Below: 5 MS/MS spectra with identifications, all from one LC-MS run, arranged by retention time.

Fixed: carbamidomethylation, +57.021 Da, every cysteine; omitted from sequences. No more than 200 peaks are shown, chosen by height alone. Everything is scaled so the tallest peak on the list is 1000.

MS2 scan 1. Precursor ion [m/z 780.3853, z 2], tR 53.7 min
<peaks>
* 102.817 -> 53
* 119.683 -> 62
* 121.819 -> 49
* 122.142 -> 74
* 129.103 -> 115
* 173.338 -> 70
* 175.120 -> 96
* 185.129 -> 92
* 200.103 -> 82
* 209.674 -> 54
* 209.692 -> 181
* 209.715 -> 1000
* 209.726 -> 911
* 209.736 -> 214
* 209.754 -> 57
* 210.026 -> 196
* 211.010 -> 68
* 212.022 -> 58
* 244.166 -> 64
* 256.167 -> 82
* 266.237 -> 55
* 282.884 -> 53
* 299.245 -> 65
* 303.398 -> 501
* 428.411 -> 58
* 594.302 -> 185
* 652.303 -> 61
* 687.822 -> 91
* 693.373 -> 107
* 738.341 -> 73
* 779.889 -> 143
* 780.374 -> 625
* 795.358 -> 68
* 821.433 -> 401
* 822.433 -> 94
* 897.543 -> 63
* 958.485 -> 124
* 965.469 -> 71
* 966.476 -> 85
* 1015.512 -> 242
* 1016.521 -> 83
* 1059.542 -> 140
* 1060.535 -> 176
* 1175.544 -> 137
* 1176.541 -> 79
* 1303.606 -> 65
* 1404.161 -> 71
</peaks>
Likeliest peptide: IAAQCGHGAVGAYQR picked at isotope +1
Confidence: 99%
Identified fragments:
- 175.120: y1
- 185.129: b2
- 256.167: b3
- 594.302: y5
- 652.303: y12++
- 687.822: y13++
- 693.373: y6
- 738.341: b7
- 779.889: precursor++
- 795.358: b8
- 821.433: y8
- 822.433: y8 isotope
- 958.485: y9
- 965.469: b10
- 966.476: b10 isotope
- 1015.512: y10
- 1016.521: y10 isotope
- 1175.544: y11
- 1176.541: y11 isotope
- 1303.606: y12

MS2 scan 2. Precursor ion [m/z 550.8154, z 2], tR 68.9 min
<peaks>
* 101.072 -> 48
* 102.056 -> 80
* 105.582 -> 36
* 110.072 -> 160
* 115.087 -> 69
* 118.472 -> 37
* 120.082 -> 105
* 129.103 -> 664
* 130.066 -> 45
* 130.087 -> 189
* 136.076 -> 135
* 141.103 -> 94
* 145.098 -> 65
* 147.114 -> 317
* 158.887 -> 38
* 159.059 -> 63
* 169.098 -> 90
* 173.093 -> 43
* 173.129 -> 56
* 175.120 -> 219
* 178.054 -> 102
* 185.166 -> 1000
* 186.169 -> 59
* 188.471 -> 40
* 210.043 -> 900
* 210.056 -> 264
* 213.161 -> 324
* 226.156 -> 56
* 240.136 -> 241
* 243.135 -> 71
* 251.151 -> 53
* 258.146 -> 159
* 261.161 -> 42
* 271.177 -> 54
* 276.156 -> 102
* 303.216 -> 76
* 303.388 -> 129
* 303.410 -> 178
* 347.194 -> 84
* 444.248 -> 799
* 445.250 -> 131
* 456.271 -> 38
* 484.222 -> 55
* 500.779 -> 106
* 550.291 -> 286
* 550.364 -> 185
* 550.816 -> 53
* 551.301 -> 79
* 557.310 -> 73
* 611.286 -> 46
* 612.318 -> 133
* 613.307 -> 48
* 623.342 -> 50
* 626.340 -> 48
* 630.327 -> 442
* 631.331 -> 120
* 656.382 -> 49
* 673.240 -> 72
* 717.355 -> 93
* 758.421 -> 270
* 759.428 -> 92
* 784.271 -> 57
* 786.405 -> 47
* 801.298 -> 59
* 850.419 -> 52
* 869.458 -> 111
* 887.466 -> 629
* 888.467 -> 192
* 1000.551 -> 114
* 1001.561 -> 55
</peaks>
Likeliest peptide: VLEKWPAEK picked at isotope +1
Confidence: 99%
Identified fragments:
- 102.056: immonium E
- 129.103: y1-H2O
- 130.087: y1-NH3
- 141.103: int(PA-CO)
- 147.114: y1
- 169.098: int(PA)
- 185.166: a2
- 186.169: a2 isotope
- 213.161: b2
- 243.135: int(LE)
- 258.146: y2-H2O
- 276.156: y2
- 347.194: y3
- 444.248: y4
- 445.250: y4 isotope
- 484.222: int(WPAE)
- 500.779: y8++
- 557.310: int(LEKW)
- 612.318: y5-H2O
- 613.307: y5-NH3
- 630.327: y5
- 631.331: y5 isotope
- 656.382: b5
- 758.421: y6
- 759.428: y6 isotope
- 869.458: y7-H2O
- 887.466: y7
- 888.467: y7 isotope
- 1000.551: y8
- 1001.561: y8 isotope

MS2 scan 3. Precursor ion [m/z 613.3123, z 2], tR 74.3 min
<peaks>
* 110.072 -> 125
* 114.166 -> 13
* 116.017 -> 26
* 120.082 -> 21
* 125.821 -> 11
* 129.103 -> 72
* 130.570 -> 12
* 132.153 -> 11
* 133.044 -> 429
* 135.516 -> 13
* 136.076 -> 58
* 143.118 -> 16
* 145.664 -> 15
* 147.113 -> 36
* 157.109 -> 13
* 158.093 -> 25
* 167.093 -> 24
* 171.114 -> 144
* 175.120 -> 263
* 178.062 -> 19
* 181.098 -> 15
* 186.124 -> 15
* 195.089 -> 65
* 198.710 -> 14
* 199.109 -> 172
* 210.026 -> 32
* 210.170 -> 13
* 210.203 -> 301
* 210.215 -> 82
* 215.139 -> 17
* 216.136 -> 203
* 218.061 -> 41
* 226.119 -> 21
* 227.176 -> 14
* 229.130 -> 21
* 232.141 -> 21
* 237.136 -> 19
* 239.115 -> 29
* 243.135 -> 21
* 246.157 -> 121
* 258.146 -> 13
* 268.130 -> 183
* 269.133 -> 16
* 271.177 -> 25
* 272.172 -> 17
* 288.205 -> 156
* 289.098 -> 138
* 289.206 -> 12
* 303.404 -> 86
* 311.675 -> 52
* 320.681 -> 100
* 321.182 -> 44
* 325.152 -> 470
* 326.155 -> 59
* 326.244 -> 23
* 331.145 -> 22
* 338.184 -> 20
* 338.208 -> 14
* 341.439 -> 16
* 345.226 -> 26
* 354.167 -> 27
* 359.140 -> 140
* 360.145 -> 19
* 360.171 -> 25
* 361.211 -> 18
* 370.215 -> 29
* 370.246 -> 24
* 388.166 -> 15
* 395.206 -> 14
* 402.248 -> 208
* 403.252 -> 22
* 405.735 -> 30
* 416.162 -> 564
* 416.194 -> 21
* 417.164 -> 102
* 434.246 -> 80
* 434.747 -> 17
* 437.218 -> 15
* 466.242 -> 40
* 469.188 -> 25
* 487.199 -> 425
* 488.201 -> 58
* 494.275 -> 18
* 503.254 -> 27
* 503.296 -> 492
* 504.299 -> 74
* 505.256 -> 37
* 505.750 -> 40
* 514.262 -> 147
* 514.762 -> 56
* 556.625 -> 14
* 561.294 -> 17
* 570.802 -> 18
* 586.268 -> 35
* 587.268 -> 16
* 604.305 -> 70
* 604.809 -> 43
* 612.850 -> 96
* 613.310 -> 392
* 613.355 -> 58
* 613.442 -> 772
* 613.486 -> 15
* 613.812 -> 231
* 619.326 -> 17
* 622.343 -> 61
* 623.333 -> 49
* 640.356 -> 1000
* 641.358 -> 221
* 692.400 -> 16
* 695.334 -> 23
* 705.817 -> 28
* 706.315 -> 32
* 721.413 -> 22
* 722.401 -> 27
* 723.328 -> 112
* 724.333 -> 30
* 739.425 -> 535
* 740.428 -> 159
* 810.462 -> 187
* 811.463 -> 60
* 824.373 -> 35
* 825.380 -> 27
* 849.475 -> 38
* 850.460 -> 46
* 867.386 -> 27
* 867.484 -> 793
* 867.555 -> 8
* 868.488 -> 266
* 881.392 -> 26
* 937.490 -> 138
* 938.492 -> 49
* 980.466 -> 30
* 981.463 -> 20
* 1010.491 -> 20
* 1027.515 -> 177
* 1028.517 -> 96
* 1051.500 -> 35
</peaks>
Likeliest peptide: [Formyl]-GLCGAVHTGVAR
Confidence: 90%
Identified fragments:
- 110.072: immonium H
- 133.044: immonium C(cam)
- 157.109: y1-H2O
- 158.093: y1-NH3
- 171.114: a2
- 175.120: y1
- 181.098: b2-H2O
- 199.109: b2
- 218.061: int(CG)
- 229.130: y2-NH3
- 237.136: int(VH)
- 239.115: int(HT)
- 246.157: y2
- 258.146: int(TGV)
- 289.098: int(CGA)
- 311.675: y6-H2O++
- 320.681: y6++
- 321.182: y6++ isotope
- 331.145: a3
- 338.184: int(VHT)
- 345.226: y3
- 359.140: b3
- 360.145: b3 isotope
- 361.211: y7-H2O++
- 370.215: y7++
- 388.166: a4
- 395.206: int(VHTG)
- 402.248: y4
- 403.252: y4 isotope
- 405.735: y8++
- 416.162: b4
- 417.164: b4 isotope
- 434.246: y9++
- 434.747: y9++ isotope
- 469.188: b5-H2O
- 487.199: b5
- 488.201: b5 isotope
- 503.296: y5
- 504.299: y5 isotope
- 505.256: y10-H2O++
- 505.750: y10-NH3++
- 514.262: y10++
- 514.762: y10++ isotope
- 570.802: y11++
- 586.268: b6
- 587.268: b6 isotope
- 604.305: precursor-H2O++
- 604.809: precursor-H2O++ isotope
- 613.310: precursor++
- 622.343: y6-H2O
- 623.333: y6-NH3
- 640.356: y6
- 641.358: y6 isotope
- 695.334: a7
- 721.413: y7-H2O
- 722.401: y7-NH3
- 723.328: b7
- 724.333: b7 isotope
- 739.425: y7
- 740.428: y7 isotope
- 810.462: y8
- 811.463: y8 isotope
- 824.373: b8
- 825.380: b8 isotope
- 849.475: y9-H2O
- 850.460: y9-NH3
- 867.484: y9
- 868.488: y9 isotope
- 881.392: b9
- 980.466: b10
- 981.463: b10 isotope
- 1010.491: y10-NH3
- 1027.515: y10
- 1028.517: y10 isotope
- 1051.500: b11

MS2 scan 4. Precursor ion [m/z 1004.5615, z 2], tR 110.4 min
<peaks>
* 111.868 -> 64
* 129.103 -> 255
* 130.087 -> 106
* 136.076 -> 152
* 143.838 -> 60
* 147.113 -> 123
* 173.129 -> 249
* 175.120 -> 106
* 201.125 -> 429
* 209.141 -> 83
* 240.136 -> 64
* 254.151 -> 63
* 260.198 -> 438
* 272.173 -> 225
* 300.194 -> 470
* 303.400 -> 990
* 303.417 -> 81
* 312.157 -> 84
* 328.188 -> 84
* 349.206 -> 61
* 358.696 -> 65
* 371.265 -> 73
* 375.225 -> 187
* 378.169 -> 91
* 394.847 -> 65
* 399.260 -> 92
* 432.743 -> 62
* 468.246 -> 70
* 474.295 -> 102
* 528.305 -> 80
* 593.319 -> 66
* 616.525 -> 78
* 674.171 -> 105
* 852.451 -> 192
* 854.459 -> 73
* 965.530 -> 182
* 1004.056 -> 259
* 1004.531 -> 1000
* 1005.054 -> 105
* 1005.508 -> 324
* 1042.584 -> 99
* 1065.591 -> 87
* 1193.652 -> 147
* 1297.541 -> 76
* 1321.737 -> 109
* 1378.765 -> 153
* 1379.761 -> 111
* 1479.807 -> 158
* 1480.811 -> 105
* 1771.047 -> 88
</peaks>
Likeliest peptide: TVVVETGKEVISGAYVDLK picked at isotope +1
Confidence: 99%
Identified fragments:
- 129.103: y1-H2O
- 130.087: y1-NH3
- 136.076: immonium Y
- 147.113: y1
- 173.129: a2
- 201.125: b2
- 260.198: y2
- 300.194: b3
- 328.188: int(VVE)
- 371.265: a4
- 375.225: y3
- 378.169: int(YVD)
- 399.260: b4
- 474.295: y4
- 528.305: b5
- 852.451: y8
- 854.459: y16++
- 965.530: y9
- 1004.056: precursor++
- 1042.584: b10
- 1193.652: y11
- 1321.737: y12
- 1378.765: y13
- 1379.761: y13 isotope
- 1479.807: y14
- 1480.811: y14 isotope

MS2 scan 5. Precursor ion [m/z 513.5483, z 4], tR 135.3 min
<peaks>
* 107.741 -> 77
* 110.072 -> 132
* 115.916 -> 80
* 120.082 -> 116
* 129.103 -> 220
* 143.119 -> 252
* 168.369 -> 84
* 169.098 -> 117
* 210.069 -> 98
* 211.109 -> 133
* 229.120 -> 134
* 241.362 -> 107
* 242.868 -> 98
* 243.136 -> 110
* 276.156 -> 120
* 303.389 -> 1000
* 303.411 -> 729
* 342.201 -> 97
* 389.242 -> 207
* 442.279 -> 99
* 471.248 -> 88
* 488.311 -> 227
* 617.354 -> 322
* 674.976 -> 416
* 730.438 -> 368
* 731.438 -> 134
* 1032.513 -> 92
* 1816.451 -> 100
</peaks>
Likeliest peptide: AKHLGAIAEASGTLLEVLEK picked at isotope +1
Confidence: 90%
Identified fragments:
- 110.072: immonium H
- 129.103: y1-H2O
- 276.156: y2
- 342.201: int(LEV)
- 389.242: y3
- 471.248: int(EVLE)
- 488.311: y4
- 617.354: y5
- 730.438: y6
- 731.438: y6 isotope

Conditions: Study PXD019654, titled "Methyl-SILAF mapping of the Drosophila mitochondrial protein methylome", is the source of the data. Organism(s): Drosophila melanogaster. The protease used was trypsin. The technique used to fragment the peptides was HCD.